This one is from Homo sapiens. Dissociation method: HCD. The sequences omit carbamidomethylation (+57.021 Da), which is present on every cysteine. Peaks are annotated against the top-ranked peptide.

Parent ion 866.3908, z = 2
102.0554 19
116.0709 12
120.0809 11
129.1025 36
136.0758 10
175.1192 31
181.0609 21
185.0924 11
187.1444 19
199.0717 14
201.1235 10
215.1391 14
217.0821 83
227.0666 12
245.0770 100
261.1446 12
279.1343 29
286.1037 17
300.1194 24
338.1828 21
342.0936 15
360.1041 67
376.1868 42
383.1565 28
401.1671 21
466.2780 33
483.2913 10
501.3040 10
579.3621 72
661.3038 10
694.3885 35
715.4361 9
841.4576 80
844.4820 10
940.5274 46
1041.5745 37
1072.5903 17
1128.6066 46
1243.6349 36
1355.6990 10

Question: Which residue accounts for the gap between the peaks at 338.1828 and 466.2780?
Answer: The separation is 128.0952, consistent with lysine (K) at residue mass 128.0950.

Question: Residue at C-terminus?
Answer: Arginine, symbol R.

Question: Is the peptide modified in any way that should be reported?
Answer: No, none.

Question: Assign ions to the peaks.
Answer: 102.0554 is Imm-E, 120.0809 is Imm-F, 136.0758 is Imm-Y, 175.1192 is y1, 201.1235 is int TV, 217.0821 is a2, 227.0666 is b2-H2O, 245.0770 is b2, 338.1828 is y2, 342.0936 is b3-H2O, 360.1041 is b3, 376.1868 is int FDI, 466.2780 is y3, 579.3621 is y4, 694.3885 is y5, 841.4576 is y6, 940.5274 is y7, 1041.5745 is y8, 1128.6066 is y9, 1243.6349 is y10

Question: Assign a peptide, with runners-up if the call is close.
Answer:
  DEDEDSTVFDIKYR - confident, 99%